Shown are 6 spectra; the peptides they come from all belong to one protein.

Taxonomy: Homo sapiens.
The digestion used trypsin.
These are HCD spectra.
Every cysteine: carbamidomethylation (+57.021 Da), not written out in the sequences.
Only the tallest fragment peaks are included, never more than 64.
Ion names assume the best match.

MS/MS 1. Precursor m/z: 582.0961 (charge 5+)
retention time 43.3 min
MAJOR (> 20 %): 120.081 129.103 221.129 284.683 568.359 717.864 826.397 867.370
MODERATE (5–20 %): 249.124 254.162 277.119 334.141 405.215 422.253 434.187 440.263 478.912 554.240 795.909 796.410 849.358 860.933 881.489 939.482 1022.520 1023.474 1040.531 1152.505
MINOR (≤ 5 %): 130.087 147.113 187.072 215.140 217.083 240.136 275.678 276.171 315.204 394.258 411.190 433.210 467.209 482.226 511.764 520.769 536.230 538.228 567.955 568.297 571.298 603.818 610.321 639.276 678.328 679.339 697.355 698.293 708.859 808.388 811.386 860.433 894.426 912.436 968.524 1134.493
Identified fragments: y1 at 147.11; y3 at 315.20; y5 at 568.36; y5++ at 284.68; y8 at 881.49; y9 at 968.52; y11++ at 603.82; y13++ at 717.86; y13+++ at 478.91; y15++ at 795.91; y16++ at 860.43; b6 at 610.32; b7 at 697.36; b8 at 826.40; b9 at 939.48; b10 at 1040.53; b10++ at 520.77; y1-H2O at 129.10; y1-NH3 at 130.09; y5-NH3++ at 276.17; y13-H2O++ at 708.86; b7-H2O at 679.34; b8-H2O at 808.39; b10-H2O at 1022.52; b10-H2O++ at 511.76; b13-H2O++ at 678.33; internal EG at 187.07; internal LT at 215.14; internal SE at 217.08; internal TF-CO at 221.13; internal TF at 249.12; internal PR at 254.16; internal FE at 277.12; internal FEG at 334.14; internal PPSE at 411.19; internal PRPA at 422.25; internal FEGV at 433.21; internal PMTH at 467.21; internal PPSEA at 482.23; internal PMTHS at 554.24; imm(F) at 120.08; y15++ isotope at 796.41; y16++ isotope at 860.93
Best hit: KPPSEASELTFEGVPMTHSPTDPRPAK [secure, 99%]

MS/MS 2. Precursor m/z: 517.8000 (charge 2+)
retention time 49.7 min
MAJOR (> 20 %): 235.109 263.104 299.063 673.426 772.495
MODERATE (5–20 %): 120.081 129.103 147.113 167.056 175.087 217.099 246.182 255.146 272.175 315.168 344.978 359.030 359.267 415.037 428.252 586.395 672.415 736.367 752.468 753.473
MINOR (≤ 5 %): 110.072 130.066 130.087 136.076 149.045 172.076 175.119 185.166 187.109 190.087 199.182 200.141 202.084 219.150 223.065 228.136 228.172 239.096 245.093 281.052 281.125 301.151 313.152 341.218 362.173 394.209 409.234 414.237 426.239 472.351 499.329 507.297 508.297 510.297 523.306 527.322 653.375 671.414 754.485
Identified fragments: y1 at 147.11; y2 at 246.18; y3 at 359.27; y4 at 472.35; y5 at 586.40; y6 at 673.43; y7 at 772.50; b2 at 263.10; b3 at 362.17; y1-H2O at 129.10; y1-NH3 at 130.09; y2-H2O at 228.17; y7-H2O at 754.49; b2-H2O at 245.09; a2 at 235.11; internal VS at 187.11; internal NL-CO at 200.14; internal SN at 202.08; internal NL at 228.14; internal VSN at 301.15; internal SNL at 315.17; internal NLI at 341.22; internal VSNL at 414.24; internal SNLI at 428.25; imm(F) at 120.08
Best hit: DFVSNLIVK [secure, 99%]

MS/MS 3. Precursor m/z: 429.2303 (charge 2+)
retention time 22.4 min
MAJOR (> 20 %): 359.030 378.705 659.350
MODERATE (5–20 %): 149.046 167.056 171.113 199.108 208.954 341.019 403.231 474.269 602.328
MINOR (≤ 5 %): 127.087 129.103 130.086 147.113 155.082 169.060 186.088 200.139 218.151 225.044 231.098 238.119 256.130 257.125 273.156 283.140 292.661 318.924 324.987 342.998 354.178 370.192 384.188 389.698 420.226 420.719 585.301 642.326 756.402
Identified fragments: y1 at 147.11; y2 at 218.15; y4 at 403.23; y5 at 474.27; y6 at 602.33; y7 at 659.35; y8 at 756.40; y8++ at 378.71; b2 at 199.11; b3 at 256.13; b4 at 384.19; y1-H2O at 129.10; y1-NH3 at 130.09; y2-H2O at 200.14; y6-NH3 at 585.30; y7-NH3 at 642.33; y8-NH3++ at 370.19; b3-H2O at 238.12; a2 at 171.11; precursor-H2O++ at 420.23; precursor-NH3++ at 420.72; internal PG-CO at 127.09; internal PG at 155.08; internal GQ at 186.09; internal GQA at 257.13; internal PGQ at 283.14; internal PGQA at 354.18
Best hit: TPGQAGQAK [secure, 99%]

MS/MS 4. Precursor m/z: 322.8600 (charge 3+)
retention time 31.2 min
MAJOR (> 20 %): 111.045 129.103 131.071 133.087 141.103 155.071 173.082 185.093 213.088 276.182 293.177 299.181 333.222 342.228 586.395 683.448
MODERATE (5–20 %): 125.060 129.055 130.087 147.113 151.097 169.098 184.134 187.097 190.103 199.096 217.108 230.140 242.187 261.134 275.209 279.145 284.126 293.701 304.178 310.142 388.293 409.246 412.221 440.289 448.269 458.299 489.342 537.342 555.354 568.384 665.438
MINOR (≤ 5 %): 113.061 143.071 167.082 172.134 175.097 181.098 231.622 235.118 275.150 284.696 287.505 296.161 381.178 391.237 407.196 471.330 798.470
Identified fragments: y1 at 147.11; y2 at 275.21; y3 at 388.29; y4 at 489.34; y5 at 586.40; y5++ at 293.70; y6 at 683.45; y6++ at 342.23; y7 at 798.47; y8++ at 448.27; y8+++ at 299.18; b2 at 169.10; b3 at 284.13; b4 at 381.18; y1-H2O at 129.10; y1-NH3 at 130.09; y4-H2O at 471.33; y5-H2O at 568.38; y5-H2O++ at 284.70; y6-H2O at 665.44; y6-H2O++ at 333.22; a2 at 141.10; internal PPT at 296.16; internal PDP at 310.14; internal PDPP at 407.20; internal PPTL at 409.25; internal PTLK at 440.29; internal PPTLK at 537.34
Best hit: APDPPTLKK [secure, 99%]

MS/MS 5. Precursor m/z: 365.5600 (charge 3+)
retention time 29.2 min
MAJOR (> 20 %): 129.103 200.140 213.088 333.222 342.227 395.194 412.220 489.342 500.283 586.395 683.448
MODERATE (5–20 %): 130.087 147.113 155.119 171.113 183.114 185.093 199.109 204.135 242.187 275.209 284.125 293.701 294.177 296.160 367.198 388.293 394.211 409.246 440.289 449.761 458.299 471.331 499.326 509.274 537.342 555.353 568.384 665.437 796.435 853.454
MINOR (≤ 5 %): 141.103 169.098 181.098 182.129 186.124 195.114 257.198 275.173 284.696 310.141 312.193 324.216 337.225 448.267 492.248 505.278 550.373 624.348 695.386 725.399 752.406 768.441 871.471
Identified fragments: y1 at 147.11; y2 at 275.21; y3 at 388.29; y4 at 489.34; y5 at 586.40; y5++ at 293.70; y6 at 683.45; y6++ at 342.23; y8++ at 448.27; b2 at 200.14; b4 at 412.22; b5 at 509.27; y1-H2O at 129.10; y1-NH3 at 130.09; y2-H2O at 257.20; y4-H2O at 471.33; y5-H2O at 568.38; y5-H2O++ at 284.70; y6-H2O at 665.44; y6-H2O++ at 333.22; b2-H2O at 182.13; b2-NH3 at 183.11; b4-H2O at 394.21; b4-NH3 at 395.19; b5-NH3 at 492.25; internal AP-CO at 141.10; internal AP at 169.10; internal PT-CO at 171.11; internal PT-H2O at 181.10; internal PD-CO at 185.09; internal PP at 195.11; internal PT at 199.11; internal PD at 213.09; internal LK at 242.19; internal APD at 284.13; internal PPT at 296.16; internal PDP at 310.14; internal PTL at 312.19; internal PPTL at 409.25; internal PTLK at 440.29; internal PPTLK at 537.34
Best hit: KAPDPPTLKK [secure, 99%]

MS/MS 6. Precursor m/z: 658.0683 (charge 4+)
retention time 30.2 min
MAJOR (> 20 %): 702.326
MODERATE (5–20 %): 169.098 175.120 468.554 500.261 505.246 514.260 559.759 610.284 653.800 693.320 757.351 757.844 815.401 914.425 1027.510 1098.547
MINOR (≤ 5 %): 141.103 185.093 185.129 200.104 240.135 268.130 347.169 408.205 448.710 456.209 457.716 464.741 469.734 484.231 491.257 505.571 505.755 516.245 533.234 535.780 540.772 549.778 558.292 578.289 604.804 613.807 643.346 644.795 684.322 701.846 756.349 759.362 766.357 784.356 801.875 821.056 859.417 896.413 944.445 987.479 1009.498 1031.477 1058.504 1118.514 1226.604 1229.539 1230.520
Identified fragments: y1 at 175.12; y3 at 347.17; y5 at 533.23; y8 at 815.40; y8++ at 408.21; y9 at 944.45; y10 at 1031.48; y10++ at 516.25; y11 at 1118.51; y11++ at 559.76; y12++ at 610.28; y13++ at 653.80; y14++ at 702.33; y14+++ at 468.55; y15++ at 766.36; y16++ at 801.88; y25+++ at 821.06; b2 at 169.10; b3 at 240.14; b5 at 456.21; b8 at 756.35; b10 at 914.43; b10++ at 457.72; b11 at 1027.51; b11++ at 514.26; b12 at 1098.55; b12++ at 549.78; b13 at 1226.60; b13++ at 613.81; y13-H2O++ at 644.80; y14-H2O++ at 693.32; y15-H2O++ at 757.35; y15-NH3++ at 757.84; b10-H2O at 896.41; b10-H2O++ at 448.71; b11-H2O at 1009.50; b12-H2O++ at 540.77; b13-H2O++ at 604.80; a2 at 141.10; internal PS at 185.09; internal LA at 185.13; internal AQ at 200.10
Best hit: APASEKGDGTLAQPSTSSQ(deam)GPKGEGDR [secure, 99%]

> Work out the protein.
Myosin light chain kinase 2, skeletal/cardiac muscle (MYLK2, Q9H1R3).

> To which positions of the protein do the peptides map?
KAPDPPTLKK (43-52), APDPPTLKK (44-52), APASEKGDGTLAQPSTSSQGPKGEGDR (56-82), KPPSEASELTFEGVPMTHSPTDPRPAK (166-192), TPGQAGQAK (211-219), DFVSNLIVK (515-523).

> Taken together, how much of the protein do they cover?
Sequence coverage: 82/596 residues, 14%.